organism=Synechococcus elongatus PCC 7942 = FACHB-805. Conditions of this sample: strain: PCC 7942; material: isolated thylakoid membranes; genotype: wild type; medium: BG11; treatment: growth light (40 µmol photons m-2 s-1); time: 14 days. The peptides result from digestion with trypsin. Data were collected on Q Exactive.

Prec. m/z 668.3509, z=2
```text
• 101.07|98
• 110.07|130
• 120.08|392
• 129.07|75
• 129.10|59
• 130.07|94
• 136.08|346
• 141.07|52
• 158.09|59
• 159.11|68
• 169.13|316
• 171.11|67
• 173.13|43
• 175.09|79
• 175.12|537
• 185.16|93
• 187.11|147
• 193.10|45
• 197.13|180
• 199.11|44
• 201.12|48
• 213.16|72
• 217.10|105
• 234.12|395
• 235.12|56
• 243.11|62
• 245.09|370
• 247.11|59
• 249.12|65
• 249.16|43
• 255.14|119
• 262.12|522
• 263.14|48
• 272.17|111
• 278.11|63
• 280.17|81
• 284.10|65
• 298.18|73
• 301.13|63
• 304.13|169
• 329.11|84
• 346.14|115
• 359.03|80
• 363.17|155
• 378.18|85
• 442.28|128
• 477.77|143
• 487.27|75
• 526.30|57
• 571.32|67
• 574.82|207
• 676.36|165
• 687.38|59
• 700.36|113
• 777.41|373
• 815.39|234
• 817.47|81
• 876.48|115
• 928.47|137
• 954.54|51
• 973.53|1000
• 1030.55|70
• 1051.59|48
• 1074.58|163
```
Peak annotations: 120.08: imm F, 158.09: y1-NH3, 159.11: internal-SV-CO, 169.13: internal-PV-CO, 171.11: internal-TP-CO, 173.13: internal-VT-CO, 175.12: y1, 187.11: internal-SV, 197.13: internal-PV, 199.11: internal-TP, 201.12: internal-VT, 234.12: a2, 245.09: b2-NH3, 249.12: internal-FT, 262.12: b2, 280.17: internal-TPV-H2O, 298.18: internal-TPV, 346.14: b3-NH3, 363.17: b3, 487.27: y9++, 676.36: y6, 777.41: y7, 876.48: y8, 973.53: y9, 1074.58: y10
Peptide candidates:
#1 NFTPVTTSVVDR, near certain, 99%
Formula: C58H94N16O20
Theoretical neutral mass: 1334.6830 Da
Precursor mass error: +3.2 ppm
Explained intensity: 60%
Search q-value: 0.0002
Taxon: Synechococcus elongatus
Probable second peptide in the scan: GAGGYIDEEGLPR (2+, m/z 667.32): 129.07: b2, 243.11: b4, 272.17: y2, 442.28: y4, 571.32: y5, 700.36: y6, 815.39: y7, 928.47: y8